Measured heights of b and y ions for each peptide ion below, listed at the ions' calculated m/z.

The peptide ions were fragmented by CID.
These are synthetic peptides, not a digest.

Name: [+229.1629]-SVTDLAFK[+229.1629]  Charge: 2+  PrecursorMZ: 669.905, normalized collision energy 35
317.202 130 b1
376.276 210 y1
416.271 130 b2
517.318 100 b3
523.344 290 y2
594.381 250 y3
632.345 999 b4
707.465 819 y4
745.429 200 b5
816.466 260 b6
822.492 130 y5
923.540 240 y6
963.535 130 b7
1022.608 110 y7

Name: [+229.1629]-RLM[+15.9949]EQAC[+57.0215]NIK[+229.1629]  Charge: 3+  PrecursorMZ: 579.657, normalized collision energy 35
376.276 999 y1
388.220 333 b4++
489.360 666 y2
567.784 333 b7++
603.403 666 y3
624.805 333 b8++
763.433 333 y4

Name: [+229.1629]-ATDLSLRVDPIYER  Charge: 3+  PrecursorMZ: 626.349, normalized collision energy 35
301.207 10 b1
402.255 10 b2
467.225 10 y3
493.795 50 b7++
517.282 440 b3
543.329 10 b8++
580.309 10 y4
580.825 10 y9++
600.843 999 b9++
649.369 20 b10++
677.362 819 y5
680.883 789 y11++
705.911 70 b11++
717.398 30 b5
787.443 70 b12++
788.920 20 y13++
792.389 30 y6
830.482 10 b6
851.964 250 b13++
891.457 30 y7

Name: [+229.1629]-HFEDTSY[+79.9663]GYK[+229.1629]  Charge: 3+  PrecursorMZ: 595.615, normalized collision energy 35
322.174 50 b3++
367.229 80 b1
376.276 999 y1
379.687 170 b4++
420.199 30 y4++
430.211 300 b5++
463.715 589 y5++
473.727 150 b6++
514.298 310 b2
539.339 470 y2
571.752 120 y7++
596.361 50 y3
623.753 350 b8++
636.273 20 y8++
643.340 130 b3
705.284 230 b9++
709.808 30 y9++
758.367 210 b4
839.390 270 y4
859.415 270 b5
926.422 70 y5
946.447 30 b6
1027.470 10 y6
1246.498 10 b8

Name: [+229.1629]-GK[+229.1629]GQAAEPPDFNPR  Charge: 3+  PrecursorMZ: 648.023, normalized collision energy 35
272.172 30 y2
351.239 10 b3++
373.185 20 y6++
415.268 90 b4++
421.711 110 y7++
450.787 140 b5++
486.233 140 y8++
533.283 649 y4
550.827 999 b7++
599.353 70 b8++
705.393 609 b10++
745.363 60 y6
778.927 20 b11++
835.949 90 b12++
842.416 350 y7
884.475 20 b13++
900.567 10 b5
971.604 60 b6
1042.495 30 y9
1100.646 130 b7
1113.532 20 y10

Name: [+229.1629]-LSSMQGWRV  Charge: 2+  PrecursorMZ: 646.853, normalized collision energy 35
274.187 10 y2
343.254 180 b1
430.286 100 b2
460.267 40 y3
517.318 220 b3
588.313 999 b8++
648.359 10 b4
776.417 360 b5
833.439 350 b6
863.419 140 y7
950.451 500 y8
1019.518 180 b7

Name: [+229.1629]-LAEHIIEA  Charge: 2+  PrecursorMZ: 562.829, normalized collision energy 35
219.098 10 y2
332.182 60 y3
340.700 490 b4++
356.187 10 y6++
397.242 979 b5++
445.266 20 y4
453.784 779 b6++
518.305 999 b7++
543.334 70 b3
582.325 10 y5
680.393 250 b4
793.477 290 b5
906.561 70 b6

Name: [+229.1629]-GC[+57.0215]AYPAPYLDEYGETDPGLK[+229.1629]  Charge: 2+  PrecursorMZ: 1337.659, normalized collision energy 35
376.276 10 y1
447.222 40 b2
489.360 30 y2
518.259 90 b3
546.381 20 y3
643.434 999 y4
681.323 270 b4
758.461 20 y5
778.376 30 b5
849.413 170 b6
859.509 30 y6
1045.573 50 y8
1109.529 60 b8
1208.636 50 y9
1222.613 60 b9
1337.640 30 b10
1452.706 40 y11
1466.682 50 b11
1565.790 20 y12
1629.746 40 b12
1686.767 10 b13
1815.810 40 b14
1825.906 110 y14
1896.943 10 y15
1916.857 20 b15
1993.996 140 y16

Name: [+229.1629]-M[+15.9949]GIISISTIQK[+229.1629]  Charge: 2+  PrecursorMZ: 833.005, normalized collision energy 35
376.276 360 y1
377.206 180 b1
434.227 100 b2
503.311 20 y7++
504.334 559 y2
547.311 410 b3
559.853 10 y8++
616.395 20 y9++
617.418 230 y3
644.906 10 y10++
660.395 370 b4
718.466 280 y4
747.427 230 b5
805.498 999 y5
860.511 170 b6
918.582 340 y6
947.543 130 b7
1005.614 999 y7
1048.591 100 b8
1118.698 769 y8
1161.675 120 b9
1231.782 60 y9
1288.804 330 y10
1289.734 360 b10

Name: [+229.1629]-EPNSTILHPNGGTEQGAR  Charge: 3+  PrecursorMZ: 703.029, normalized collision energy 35
303.178 20 y3
331.167 50 y6++
359.213 90 b1
388.188 20 y8++
431.236 50 y4
493.736 120 y10++
560.279 40 y5
561.311 240 b8++
562.266 90 y11++
570.308 50 b3
618.808 40 y12++
657.341 60 b4
661.326 30 y6
666.859 70 b10++
675.350 50 y13++
695.370 70 b11++
718.348 30 y7
758.388 100 b5
774.404 10 b13++
775.369 80 y8
838.926 60 b14++
871.472 170 b6
874.937 80 y17++
889.412 90 y9
931.466 10 b16++
966.984 80 b17++
984.556 529 b7
986.465 999 y10
1121.615 120 b8
1123.524 90 y11
1236.608 20 y12

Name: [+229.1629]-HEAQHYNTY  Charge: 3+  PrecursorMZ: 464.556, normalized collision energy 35
182.081 295 y1
184.118 11 b1++
248.639 68 b2++
283.129 193 y2
284.158 182 b3++
348.187 45 b4++
367.229 102 b1
397.172 23 y3
416.717 318 b5++
448.698 34 y7++
496.272 57 b2
498.248 227 b6++
555.270 636 b7++
560.235 11 y4
567.309 23 b3
605.794 999 b8++
695.367 23 b4
832.426 11 b5

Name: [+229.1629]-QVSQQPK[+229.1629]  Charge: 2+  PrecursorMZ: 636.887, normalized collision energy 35
358.229 380 b1
365.226 20 y4++
376.276 110 y1
457.297 350 b2
458.277 40 y6++
473.328 999 y2
544.329 180 b3
601.387 130 y3
672.388 200 b4
729.446 90 y4
800.446 639 b5
816.478 450 y5
897.499 20 b6
915.546 430 y6

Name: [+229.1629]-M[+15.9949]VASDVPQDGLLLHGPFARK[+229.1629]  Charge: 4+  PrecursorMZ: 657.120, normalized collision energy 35
375.745 31 y4++
376.276 62 y1
423.266 62 y9+++
424.271 31 y5++
452.782 250 y6++
476.274 62 b2
479.968 219 y11+++
518.310 62 y12+++
521.311 281 y7++
547.311 94 b3
560.996 31 y13+++
577.853 312 y8++
603.414 62 y3
626.370 437 y15+++
634.343 500 b4
690.938 94 y10++
717.402 31 y18+++
719.448 343 y11++
749.370 406 b5
750.482 156 y4
776.962 468 y12++
840.991 125 y13++
847.535 62 y5
848.439 999 b6
861.458 125 b14++
889.969 780 b15++